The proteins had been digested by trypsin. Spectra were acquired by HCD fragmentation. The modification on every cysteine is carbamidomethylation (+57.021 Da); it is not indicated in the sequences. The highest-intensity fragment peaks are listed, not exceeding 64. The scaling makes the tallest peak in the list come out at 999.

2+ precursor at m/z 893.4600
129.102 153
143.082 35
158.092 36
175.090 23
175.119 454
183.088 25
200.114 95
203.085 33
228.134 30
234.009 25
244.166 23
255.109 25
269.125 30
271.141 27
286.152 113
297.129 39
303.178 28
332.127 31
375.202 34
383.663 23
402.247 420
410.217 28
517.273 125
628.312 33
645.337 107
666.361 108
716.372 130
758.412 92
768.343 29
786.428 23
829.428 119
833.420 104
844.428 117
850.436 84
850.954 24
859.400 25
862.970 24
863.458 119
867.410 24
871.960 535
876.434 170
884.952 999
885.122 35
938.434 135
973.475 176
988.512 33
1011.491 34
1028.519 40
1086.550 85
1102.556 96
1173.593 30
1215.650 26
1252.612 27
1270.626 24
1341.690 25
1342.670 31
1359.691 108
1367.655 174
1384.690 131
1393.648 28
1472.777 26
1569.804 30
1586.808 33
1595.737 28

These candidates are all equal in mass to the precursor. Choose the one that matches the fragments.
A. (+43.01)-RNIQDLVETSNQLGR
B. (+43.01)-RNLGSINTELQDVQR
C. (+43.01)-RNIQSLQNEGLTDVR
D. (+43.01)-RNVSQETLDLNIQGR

It is B, (+43.01)-RNLGSINTELQDVQR. Matched b and y ions: 5 for A, 15 for B, 5 for C and 5 for D.

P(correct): 0.99
Annotated peaks: 158.092 = y1-NH3 | 175.119 = y1 | 200.114 = b1 | 228.134 = internal-NL | 286.152 = y2-NH3 | 297.129 = b2-NH3 | 303.178 = y2 | 402.247 = y3 | 410.217 = b3-NH3 | 517.273 = y4 | 628.312 = y5-NH3 | 645.337 = y5 | 666.361 = b6-H2O | 758.412 = y6 | 884.952 = precursor-NH3++ | 988.512 = y8 | 1011.491 = b9-NH3 | 1028.519 = b9 | 1102.556 = y9 | 1215.650 = y10 | 1252.612 = b11-NH3 | 1341.690 = y12-H2O | 1342.670 = y12-NH3 | 1359.691 = y12 | 1367.655 = b12-NH3 | 1384.690 = b12 | 1472.777 = y13 | 1569.804 = y14-NH3 | 1586.808 = y14
Probably mixed in: MAEIGEHVAPSEAANSLEQAQAAAER/3 at m/z 894.09, with 203.085 = b2 | 332.127 = b3 | 375.202 = y3 | 716.372 = y7 | 844.428 = y8 | 867.410 = b8 | 973.475 = y9 | 1173.593 = y11 | 1393.648 = b14